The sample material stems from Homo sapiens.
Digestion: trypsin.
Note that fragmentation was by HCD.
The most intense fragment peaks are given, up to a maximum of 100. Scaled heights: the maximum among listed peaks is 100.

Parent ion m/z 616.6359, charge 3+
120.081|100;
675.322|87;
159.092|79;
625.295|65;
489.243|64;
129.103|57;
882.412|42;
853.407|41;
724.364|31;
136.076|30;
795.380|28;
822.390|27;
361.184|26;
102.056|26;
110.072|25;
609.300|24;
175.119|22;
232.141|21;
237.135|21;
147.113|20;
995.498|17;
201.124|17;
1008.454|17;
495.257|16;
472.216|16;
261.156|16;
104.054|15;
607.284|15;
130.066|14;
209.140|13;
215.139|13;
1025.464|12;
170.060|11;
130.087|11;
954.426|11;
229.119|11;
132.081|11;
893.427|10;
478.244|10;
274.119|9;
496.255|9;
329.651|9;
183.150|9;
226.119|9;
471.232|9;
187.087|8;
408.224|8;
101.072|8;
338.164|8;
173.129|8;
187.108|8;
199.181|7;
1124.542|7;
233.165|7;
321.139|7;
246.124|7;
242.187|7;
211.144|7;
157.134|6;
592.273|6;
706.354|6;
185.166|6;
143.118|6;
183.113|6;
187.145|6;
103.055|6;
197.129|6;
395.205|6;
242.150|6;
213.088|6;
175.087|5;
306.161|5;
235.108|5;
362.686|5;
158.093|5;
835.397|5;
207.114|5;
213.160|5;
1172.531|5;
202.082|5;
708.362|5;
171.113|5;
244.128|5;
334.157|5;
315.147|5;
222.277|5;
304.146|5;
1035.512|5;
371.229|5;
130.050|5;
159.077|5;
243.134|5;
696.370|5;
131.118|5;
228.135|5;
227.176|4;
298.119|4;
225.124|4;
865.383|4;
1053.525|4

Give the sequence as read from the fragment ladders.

The precursor at m/z 616.6359, charge 3+, has a neutral mass of 1846.886 Da.

y series, read from the C-terminus, starting from water plus a proton (19.018):
y1 147.113: +128.095 = K
y2 261.156: +114.043 = N
y3 408.224: +147.068 = F
y4 495.257: +87.033 = S
y5 609.300: +114.043 = N
y6 795.380: +186.080 = W
y7 882.412: +87.032 = S
y8 995.498: +113.086 = L/I
y9 1124.542: +129.044 = E
MH+ exceeds the last y ion by 723.35, corresponding to an open gap

b series (read from the N-terminus; start 1.007, a proton):
b2 237.135: +236.128 = possibly H + V (order not shown)
b4 395.205: +158.070 = possibly A + S, or G + T (order not shown)
b5 496.255: +101.050 = T
b6 625.295: +129.040 = E
b7 724.364: +99.069 = V
b8 853.407: +129.043 = E
b10 1053.525: +200.118 = possibly L/I + S, or T + V (order not shown)

Partial sequence: {236.128}{158.070}TEVELSWNSFNK. Leu and Ile weigh the same, so both are written L.

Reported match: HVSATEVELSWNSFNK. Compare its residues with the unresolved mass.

Gap 236.128 -> HV (236.127)
Gap 158.070 -> SA (158.069)
Its calculated mass is 1846.885 Da, and the precursor gives 1846.886.

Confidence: 99%
Marked peaks: 147.113 -> y_1, 261.156 -> y_2, 408.224 -> y_3, 495.257 -> y_4, 609.300 -> y_5, 795.380 -> y_6, 882.412 -> y_7, 995.498 -> y_8, 1124.542 -> y_9, 237.135 -> b_2, 395.205 -> b_4, 496.255 -> b_5, 625.295 -> b_6, 724.364 -> b_7, 362.686 -> b_7^2, 853.407 -> b_8, 1053.525 -> b_10, 129.103 -> y_1-H2O, 130.087 -> y_1-NH3, 244.128 -> y_2-NH3, 592.273 -> y_5-NH3, 865.383 -> y_7-NH3, 489.243 -> y_8-H2O^2, 306.161 -> b_3-H2O, 478.244 -> b_5-H2O, 607.284 -> b_6-H2O, 304.146 -> b_6-H2O^2, 706.354 -> b_7-H2O, 835.397 -> b_8-H2O, 1035.512 -> b_10-H2O, 209.140 -> a_2, 696.370 -> a_7, 159.077 -> int(SA), 173.129 -> int(LS-CO), 183.113 -> int(LS-H2O), 187.108 -> int(VS), 201.124 -> int(LS), 202.082 -> int(NS), 207.114 -> int(SF-CO), 215.139 -> int(EL-CO), 225.124 -> int(EL-H2O), 229.119 -> int(EV), 235.108 -> int(SF), 243.134 -> int(EL), 246.124 -> int(SW-CO), 274.119 -> int(SW), 102.056 -> immonium E, 110.072 -> immonium H, 120.081 -> immonium F, 159.092 -> immonium W